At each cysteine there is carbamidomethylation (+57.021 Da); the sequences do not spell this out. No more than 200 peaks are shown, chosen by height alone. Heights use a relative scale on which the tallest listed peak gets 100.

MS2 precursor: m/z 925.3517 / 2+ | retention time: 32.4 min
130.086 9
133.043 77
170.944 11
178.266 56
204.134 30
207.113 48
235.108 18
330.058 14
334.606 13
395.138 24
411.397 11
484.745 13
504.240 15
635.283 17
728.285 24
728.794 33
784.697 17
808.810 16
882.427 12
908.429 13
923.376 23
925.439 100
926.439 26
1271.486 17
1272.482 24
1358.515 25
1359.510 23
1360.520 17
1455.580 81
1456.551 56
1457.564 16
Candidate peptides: {"SFCPSSTCCQMNGEGK": "99%"}
PTMs: only the fixed ones | Elemental formula: C71H112N22O28S4 | Backbone bonds with an ion: 8 of 15 | Protein: Aldehyde oxidase 3 (Aox3, G3X982) | Position in protein: 166-181 | Precursor neutral mass: 1848.689 Da | Order taken from the database: S1-F2, S6-C8, C9-Q10, N12-E14, G15-K16
Explained peaks:
130.09 y1-NH3
133.04 C(cam) immonium
204.13 y2
207.11 a2
235.11 b2
395.14 b3
504.24 y5
635.28 y6
728.29 y13++
923.38 y8
1271.49 y11
1272.48 y11 isotope
1358.52 y12
1359.51 y12 isotope
1360.52 y12 2nd isotope
1455.58 y13

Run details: Material from Mus musculus was analysed. The study profiles the protein composition of 80S monosomes purified from nine adult mouse tissues to look for tissue-specific ribosome heterogeneity. It also profiles testes at 1, 2, 3 and 4 weeks after birth to follow ribosome composition during testis development. The sample: material: liver; time: adult; extract: 80S ribosome (monosome) proteins. Digestion protease: trypsin. For these measurements the instrument was Orbitrap Fusion Lumos and fragmentation was done by HCD.